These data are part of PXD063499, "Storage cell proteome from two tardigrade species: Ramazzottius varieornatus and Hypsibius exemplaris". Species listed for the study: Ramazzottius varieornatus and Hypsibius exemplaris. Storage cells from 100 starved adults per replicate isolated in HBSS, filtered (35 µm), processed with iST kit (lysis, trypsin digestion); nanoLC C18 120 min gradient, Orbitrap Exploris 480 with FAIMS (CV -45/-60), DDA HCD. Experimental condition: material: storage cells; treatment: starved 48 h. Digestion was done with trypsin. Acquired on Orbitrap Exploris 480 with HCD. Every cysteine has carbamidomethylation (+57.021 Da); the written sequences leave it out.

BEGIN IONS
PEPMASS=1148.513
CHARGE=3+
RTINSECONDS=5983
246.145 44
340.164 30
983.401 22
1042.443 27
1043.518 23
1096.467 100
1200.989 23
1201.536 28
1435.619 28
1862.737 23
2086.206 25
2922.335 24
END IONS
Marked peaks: b9 at 1096.467, y3 at 246.145, int(PNQ) at 340.164, b12 at 1435.619, y11 at 1043.518, b20^2 at 1200.989, b8 at 983.401
Top hit: TEPNW(diox)HGELPNQYTYGYGNFPNGQQSSVLGG
Confidence: unlikely
Other candidates: none
Precursor neutral mass: 3442.517 Da